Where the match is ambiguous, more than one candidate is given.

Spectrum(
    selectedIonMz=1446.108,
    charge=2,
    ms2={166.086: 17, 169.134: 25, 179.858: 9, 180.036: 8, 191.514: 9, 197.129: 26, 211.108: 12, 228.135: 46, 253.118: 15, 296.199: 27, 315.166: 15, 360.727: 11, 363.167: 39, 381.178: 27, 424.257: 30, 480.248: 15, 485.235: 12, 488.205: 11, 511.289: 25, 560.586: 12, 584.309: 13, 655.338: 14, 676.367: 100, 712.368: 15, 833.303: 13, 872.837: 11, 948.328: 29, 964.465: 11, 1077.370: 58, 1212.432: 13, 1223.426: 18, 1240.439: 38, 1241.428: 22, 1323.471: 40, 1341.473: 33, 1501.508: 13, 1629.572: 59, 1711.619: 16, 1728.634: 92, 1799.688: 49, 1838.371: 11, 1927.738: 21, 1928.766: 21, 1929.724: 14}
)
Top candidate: SDEYNSHDEYTC[+57.0215]QVAQGSGSPVVQSF, probability 99%
Modified residues: carbamidomethylation on C12
Calculated mass: 2890.1988 Da
Backbone bonds with an ion: 15 of 25
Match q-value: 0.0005
Observed mass: 2890.201 Da
Labelled peaks: 676.367 is y6; 1728.634 is b14; 1629.572 is b13; 1077.370 is b9; 1799.688 is b15; 228.135 is int QV; 1323.471 is b11-H2O; 363.167 is y3-H2O; 1240.439 is b10; 1341.473 is b11; 424.257 is int PVVQ; 948.328 is b8; 381.178 is y3; 296.199 is int PVV; 197.129 is int PV; 511.289 is int PVVQS; 169.134 is int PV-CO; 1927.738 is b16; 1223.426 is b10-NH3; 166.086 is y1; 1711.619 is b14-NH3; 253.118 is y2; 315.166 is int VQS; 480.248 is y4; 833.303 is b7; 1501.508 is b12; 964.465 is y10

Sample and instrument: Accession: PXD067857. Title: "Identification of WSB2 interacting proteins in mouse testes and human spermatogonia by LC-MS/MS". The study's record names Homo sapiens and Mus musculus. Conditions of this sample: material: spermatogonia cell line lysate; treatment: control IgG pull-down. For digestion, trypsin was used. The spectra were recorded on Orbitrap Fusion Lumos. The software merged each recognised isotope cluster into one peak at charge 1.